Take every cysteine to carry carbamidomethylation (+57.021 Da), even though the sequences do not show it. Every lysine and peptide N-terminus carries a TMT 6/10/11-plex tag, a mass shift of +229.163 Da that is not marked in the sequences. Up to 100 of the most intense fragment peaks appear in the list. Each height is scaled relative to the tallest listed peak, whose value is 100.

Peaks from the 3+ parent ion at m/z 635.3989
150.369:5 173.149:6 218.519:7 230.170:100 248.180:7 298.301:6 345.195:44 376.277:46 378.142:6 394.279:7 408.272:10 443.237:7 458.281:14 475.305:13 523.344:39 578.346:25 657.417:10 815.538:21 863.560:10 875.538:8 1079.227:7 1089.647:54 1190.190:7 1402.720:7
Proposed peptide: DLKPENLLFK [99%]
Theoretical neutral mass: 1903.1751 Da
Error: -0.1 ppm
Bonds covered: 7 of 9
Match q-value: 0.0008
Species: Homo sapiens
Observed mass: 1903.175 Da
Order not fixed by the main ion series: P4-E5
Fragment annotation: intact tag 230.17 | b1 345.20 | y1 376.28 | b3^2 408.27 | b2 458.28 | y2 523.34 | b6^2 578.35 | b3 815.54 | y5 863.56 | y7 1089.65

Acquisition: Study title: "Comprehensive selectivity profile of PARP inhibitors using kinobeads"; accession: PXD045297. Sample from Homo sapiens. Conditions of this sample: material: lysate mix of HEK293, K-562, HepG2 cells and placenta; method: kinobeads pull-down, TMT labelled. Protease used: trypsin.